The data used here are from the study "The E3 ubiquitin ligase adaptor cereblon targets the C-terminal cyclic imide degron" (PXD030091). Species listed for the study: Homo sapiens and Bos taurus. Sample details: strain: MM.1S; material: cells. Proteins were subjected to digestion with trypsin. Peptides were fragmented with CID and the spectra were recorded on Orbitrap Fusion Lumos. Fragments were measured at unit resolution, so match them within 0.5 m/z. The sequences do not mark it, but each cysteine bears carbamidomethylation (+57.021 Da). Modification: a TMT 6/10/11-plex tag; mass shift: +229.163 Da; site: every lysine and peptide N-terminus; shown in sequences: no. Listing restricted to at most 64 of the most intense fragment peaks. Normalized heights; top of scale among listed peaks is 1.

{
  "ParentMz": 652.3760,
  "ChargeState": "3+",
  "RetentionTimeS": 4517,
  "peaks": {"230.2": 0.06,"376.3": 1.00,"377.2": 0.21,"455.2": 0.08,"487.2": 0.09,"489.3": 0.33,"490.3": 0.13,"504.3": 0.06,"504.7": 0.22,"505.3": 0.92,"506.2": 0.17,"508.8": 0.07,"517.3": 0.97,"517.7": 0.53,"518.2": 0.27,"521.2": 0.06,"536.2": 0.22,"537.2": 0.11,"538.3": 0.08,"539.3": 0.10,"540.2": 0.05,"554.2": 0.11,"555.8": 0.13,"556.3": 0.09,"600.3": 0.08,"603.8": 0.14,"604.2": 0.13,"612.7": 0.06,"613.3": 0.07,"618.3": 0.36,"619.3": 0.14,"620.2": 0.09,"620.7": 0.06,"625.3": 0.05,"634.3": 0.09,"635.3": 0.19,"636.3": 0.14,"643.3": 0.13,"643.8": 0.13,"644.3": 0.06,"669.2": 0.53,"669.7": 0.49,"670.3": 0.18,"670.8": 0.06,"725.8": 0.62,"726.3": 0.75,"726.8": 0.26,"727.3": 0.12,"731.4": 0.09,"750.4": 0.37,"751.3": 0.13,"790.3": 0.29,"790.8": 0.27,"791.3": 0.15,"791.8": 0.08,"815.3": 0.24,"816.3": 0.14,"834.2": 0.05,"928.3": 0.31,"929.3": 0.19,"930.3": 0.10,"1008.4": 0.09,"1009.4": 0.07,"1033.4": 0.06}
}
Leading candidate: FQTDLIYNLLEK (0.70); else NGHPDVVQFLLEK isolated at M+1 (0.20)
More than one peptide fits the precursor and some of the fragments.
Neutral mass: 1954.106 Da
Peak assignments for the first candidate:
m/z 376.3: y1
m/z 618.3: y3
m/z 731.4: y4
m/z 504.7: y6^2+
m/z 555.8: b7^2+
m/z 613.3: b8^2+
m/z 669.2: b9^2+
m/z 603.8: b8-H2O^2+
m/z 487.2: b2-H2O or y2-H2O
m/z 505.3: y2 or b2
m/z 725.8: y10^2+ or b10^2+
m/z 790.3: y11^2+ or b11^2+
m/z 619.3: y3 isotope